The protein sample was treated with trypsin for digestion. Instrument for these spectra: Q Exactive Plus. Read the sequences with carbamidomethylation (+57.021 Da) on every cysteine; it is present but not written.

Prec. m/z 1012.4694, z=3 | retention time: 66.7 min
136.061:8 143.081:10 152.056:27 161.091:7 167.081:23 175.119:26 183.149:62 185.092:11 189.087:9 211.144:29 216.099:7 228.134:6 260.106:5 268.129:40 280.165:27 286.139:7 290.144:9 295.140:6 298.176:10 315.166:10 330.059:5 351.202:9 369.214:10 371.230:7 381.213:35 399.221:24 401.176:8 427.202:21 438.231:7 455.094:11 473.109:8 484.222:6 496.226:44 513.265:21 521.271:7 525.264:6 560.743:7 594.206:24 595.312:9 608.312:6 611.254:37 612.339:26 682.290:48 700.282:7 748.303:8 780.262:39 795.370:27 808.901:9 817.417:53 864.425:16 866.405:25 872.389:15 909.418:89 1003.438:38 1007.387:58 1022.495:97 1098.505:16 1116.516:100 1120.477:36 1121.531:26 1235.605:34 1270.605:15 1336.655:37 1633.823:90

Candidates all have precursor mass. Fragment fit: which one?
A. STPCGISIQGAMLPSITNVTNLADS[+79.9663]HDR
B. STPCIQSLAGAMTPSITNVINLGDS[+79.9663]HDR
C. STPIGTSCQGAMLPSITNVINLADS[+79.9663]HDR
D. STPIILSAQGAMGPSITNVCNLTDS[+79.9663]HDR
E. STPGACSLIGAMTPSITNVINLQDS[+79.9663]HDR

Answer: C
Matching b and y ions: 8 for A, 6 for B, 13 for C, 7 for D and 6 for E.

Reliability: 99%
Peaks accounted for:
ion	m/z
y1	175.12
y2	290.14
y3	427.20
y4	594.21
y6	780.26
y8	1007.39
y9	1120.48
y9^2+	560.74
y15^2+	866.41
y20^2+	1116.52
b2	189.09
b3	286.14
b4	399.22
y4-H3PO4	496.23
y5-H3PO4	611.25
y6-H3PO4	682.29
y7-H3PO4	795.37
y8-H3PO4	909.42
y9-H3PO4	1022.50
y11-H3PO4	1235.61
y12-H3PO4	1336.66
y15-H3PO4	1633.82
y15-H3PO4^2+	817.42
b3-H2O	268.13
b4-H2O	381.21
b5-H2O	438.23
a2	161.09
a4	371.23
int PS-H2O	167.08
int PI-CO	183.15
int PS	185.09
int PI	211.14
int TN	216.10
int IN	228.13
int GAM	260.11
int LPS-H2O	280.17
int LPS	298.18
int TNV	315.17
int TPIG	369.21
int PSITN	513.27